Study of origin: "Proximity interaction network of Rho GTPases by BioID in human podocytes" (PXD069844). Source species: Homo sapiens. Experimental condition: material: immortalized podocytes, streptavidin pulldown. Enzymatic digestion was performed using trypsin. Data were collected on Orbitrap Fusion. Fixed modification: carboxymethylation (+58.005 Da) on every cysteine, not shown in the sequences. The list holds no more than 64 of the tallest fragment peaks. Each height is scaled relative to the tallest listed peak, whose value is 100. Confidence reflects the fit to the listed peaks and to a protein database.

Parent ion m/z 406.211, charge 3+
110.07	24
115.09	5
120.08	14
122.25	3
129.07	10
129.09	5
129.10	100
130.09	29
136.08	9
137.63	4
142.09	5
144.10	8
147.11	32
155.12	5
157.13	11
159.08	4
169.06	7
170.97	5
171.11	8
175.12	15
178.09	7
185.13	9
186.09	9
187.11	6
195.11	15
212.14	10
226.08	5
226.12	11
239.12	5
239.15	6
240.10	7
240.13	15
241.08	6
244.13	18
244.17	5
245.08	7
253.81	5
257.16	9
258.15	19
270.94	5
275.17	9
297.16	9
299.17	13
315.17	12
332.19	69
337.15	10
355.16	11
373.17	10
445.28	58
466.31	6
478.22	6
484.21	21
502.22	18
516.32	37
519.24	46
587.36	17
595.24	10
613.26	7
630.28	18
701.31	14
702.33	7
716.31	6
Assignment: KDEEQAALGQK
Certainty: 99%
Competing matches: n/a
Mods: none; Theoretical neutral mass: 1215.6095 Da; Bonds covered: 9 of 10; Protein: Lysine-rich nucleolar protein 1 (KNOP1, Q1ED39); Position in protein: 189-199; Precursor neutral mass: 1215.611 Da
Annotation: 129.10 = y1-H2O; 130.09 = y1-NH3; 147.11 = y1; 157.13 = int. AL-CO; 171.11 = int. LG; 178.09 = b3-H2O^2; 185.13 = int. AL; 186.09 = int. GQ; 226.12 = b2-H2O; 244.13 = b2; 245.08 = int. DE; 257.16 = y2-H2O; 258.15 = y2-NH3; 275.17 = y2; 299.17 = int. LGQ; 315.17 = y3-NH3; 332.19 = y3; 355.16 = b3-H2O; 373.17 = b3; 445.28 = y4; 484.21 = b4-H2O; 502.22 = b4; 516.32 = y5; 587.36 = y6; 613.26 = b5-NH3; 630.28 = b5; 701.31 = b6